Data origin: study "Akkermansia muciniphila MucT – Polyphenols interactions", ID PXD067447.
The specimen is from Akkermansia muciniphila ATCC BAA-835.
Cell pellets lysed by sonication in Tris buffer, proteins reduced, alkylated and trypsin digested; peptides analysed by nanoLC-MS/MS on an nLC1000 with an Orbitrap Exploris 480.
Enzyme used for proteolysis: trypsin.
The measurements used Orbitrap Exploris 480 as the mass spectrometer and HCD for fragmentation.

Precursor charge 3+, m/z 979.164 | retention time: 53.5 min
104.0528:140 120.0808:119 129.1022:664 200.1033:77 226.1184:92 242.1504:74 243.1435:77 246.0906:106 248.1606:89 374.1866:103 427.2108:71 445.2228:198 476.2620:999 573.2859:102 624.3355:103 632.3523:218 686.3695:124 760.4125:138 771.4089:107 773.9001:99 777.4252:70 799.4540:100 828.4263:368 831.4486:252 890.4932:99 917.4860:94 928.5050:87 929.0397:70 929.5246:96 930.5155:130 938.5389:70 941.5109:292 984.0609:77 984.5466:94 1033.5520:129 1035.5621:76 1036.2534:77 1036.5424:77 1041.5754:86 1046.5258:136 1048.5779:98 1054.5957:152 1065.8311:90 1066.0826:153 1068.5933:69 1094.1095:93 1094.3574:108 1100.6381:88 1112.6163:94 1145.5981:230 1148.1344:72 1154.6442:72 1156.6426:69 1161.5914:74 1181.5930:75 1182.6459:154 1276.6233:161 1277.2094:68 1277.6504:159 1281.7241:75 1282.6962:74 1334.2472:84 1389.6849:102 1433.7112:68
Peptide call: EANVYRLAEVSSNIIDQCVAQGVPFGR, highly likely, 90%
PTMs: none
Chemical formula: C127H203N37O41S
Theoretical neutral mass: 2934.4658 Da
Intensity explained: 37%
Bonds covered: 12 of 26
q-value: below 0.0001
Species: Akkermansia muciniphila
Precursor neutral mass: 2934.470 Da
Assigned peaks: imm(F) 120.0808, y4 476.2620, y6 632.3523, y7 760.4125, b14²⁺ 773.9001, b7-H2O 828.4263, y8 831.4486, b8 917.4860, y9 930.5155, b9 1046.5258, b10 1145.5981, y11 1161.5914, y12 1276.6233, y13 1389.6849, b13 1433.7112